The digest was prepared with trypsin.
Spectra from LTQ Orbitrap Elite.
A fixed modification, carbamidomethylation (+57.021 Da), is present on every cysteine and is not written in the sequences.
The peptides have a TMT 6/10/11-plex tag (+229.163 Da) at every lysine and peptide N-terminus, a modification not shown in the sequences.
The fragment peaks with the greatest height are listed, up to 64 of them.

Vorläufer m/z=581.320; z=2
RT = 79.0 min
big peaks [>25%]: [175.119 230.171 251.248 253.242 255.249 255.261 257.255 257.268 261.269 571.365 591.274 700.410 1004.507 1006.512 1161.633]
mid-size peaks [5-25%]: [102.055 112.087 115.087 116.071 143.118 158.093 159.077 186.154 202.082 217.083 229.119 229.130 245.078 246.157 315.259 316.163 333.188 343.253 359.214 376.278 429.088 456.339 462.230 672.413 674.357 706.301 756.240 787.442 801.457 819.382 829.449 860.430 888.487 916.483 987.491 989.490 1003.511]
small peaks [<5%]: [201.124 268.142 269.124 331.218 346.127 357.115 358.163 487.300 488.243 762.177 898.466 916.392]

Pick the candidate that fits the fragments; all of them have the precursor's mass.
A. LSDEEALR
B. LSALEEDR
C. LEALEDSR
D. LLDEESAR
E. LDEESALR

Answer: D (LLDEESAR). Tally of matched b and y ions: 4 for A, 3 for B, 3 for C, 13 for D and 3 for E.

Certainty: 99%
Peaks accounted for:
mz,ion
175.12,y1
246.16,y2
333.19,y3
462.23,y4
591.27,y5
706.30,y6
819.38,y7
343.25,b1
456.34,b2
571.37,b3
700.41,b4
829.45,b5
916.48,b6
158.09,y1-NH3
229.13,y2-NH3
316.16,y3-NH3
898.47,b6-H2O
315.26,a1
672.41,a4
801.46,a5
888.49,a6
1161.63,parent
346.13,int(EES)
358.16,int(LDE)
102.06,immonium E
112.09,immonium R-NH3
230.17,cleaved tag